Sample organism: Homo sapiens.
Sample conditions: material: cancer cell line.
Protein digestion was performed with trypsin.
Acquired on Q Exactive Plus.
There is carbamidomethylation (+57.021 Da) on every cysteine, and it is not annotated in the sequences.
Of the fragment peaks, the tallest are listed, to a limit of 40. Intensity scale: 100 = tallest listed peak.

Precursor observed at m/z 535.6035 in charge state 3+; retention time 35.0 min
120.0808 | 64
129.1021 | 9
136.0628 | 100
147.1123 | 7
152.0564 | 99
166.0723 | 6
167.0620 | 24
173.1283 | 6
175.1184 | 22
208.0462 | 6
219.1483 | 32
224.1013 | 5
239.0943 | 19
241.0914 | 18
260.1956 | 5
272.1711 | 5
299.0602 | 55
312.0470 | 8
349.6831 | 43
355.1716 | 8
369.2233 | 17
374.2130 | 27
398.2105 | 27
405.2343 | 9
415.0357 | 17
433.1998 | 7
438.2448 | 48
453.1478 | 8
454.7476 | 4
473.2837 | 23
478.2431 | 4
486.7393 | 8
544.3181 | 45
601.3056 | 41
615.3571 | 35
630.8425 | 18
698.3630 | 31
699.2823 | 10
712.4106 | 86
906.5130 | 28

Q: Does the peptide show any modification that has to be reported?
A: Reportable modification: yes; phosphorylation on T5.

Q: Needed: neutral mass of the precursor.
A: Computed: 1603.789 Da. Method: (m/z − 1.00728) × 3.

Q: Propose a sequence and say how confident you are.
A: FVDRT(ph)PPPAAVAQR
Estimated probability: 0.99

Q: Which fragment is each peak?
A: 120.0808 [imm. F]; 175.1184 [y1]; 219.1483 [a2]; 349.6831 [b6-H3PO4^2]; 374.2130 [y3]; 398.2105 [b7-H3PO4^2]; 405.2343 [y8^2]; 453.1478 [int DRT(ph)]; 473.2837 [y4]; 544.3181 [y5]; 601.3056 [b5-H3PO4]; 615.3571 [y6]; 630.8425 [y12-H3PO4^2]; 698.3630 [b6-H3PO4]; 699.2823 [b5]; 712.4106 [y7]; 906.5130 [y9]